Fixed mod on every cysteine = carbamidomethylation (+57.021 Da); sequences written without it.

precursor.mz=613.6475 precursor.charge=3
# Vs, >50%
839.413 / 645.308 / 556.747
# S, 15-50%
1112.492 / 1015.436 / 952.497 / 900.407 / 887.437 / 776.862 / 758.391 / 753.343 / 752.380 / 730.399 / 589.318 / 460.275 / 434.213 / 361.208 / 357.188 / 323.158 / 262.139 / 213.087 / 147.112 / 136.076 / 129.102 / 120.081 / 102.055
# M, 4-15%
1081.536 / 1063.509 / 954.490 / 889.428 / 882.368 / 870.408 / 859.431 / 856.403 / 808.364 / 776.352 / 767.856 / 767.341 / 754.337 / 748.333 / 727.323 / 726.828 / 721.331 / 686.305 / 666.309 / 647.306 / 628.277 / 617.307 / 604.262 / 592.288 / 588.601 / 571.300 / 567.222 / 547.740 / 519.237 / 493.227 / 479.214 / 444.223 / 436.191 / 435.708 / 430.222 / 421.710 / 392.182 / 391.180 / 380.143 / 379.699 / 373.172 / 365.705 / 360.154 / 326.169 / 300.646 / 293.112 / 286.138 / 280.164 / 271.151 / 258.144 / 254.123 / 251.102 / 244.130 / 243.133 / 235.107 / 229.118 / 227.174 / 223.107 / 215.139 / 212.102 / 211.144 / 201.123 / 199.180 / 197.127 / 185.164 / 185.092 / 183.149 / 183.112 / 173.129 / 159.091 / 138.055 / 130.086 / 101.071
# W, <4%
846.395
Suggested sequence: NRYPNIELSYEVVDK
Assignment confidence: 0.99
Mods: none
Matched intensity: 55%
Protein's organism: Homo sapiens
Measured neutral mass: 1837.921 Da
Order not shown by the fragments: N1-R2, P4-N5
Interpreted peaks:
mz,ion
102.055,imm E
129.102,y1-H2O
130.086,y1-NH3
136.076,imm Y
147.112,y1
173.129,int(LS-CO)
183.112,int(LS-H2O)
201.123,int(LS)
212.102,int(PN)
215.139,int(IE-CO)
223.107,int(SY-CO)
229.118,int(EV)
243.133,int(IE)
244.130,y2-H2O
251.102,int(SY)
254.123,b2-NH3
262.139,y2
271.151,b2
293.112,int(YE)
323.158,b5++
361.208,y3
379.699,b6++
380.143,int(SYE)
392.182,int(YEV)
434.213,b3
435.708,b7-NH3++
444.223,b7++
460.275,y4
479.214,int(SYEV)
493.227,int(ELSY)
589.318,y5
628.277,b5-NH3
645.308,b5
730.399,a6
752.380,y6
758.391,b6
839.413,y7
870.408,b7-NH3
887.437,b7
952.497,y8
1081.536,y9
Likely also present: GDIVARDEVDSLMCEK (3+, m/z 612.95): b3 286.138, y4 567.222, y6 767.341, y7 882.368

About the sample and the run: The sample material stems from Homo sapiens. Tandem mass spectra were obtained by HCD.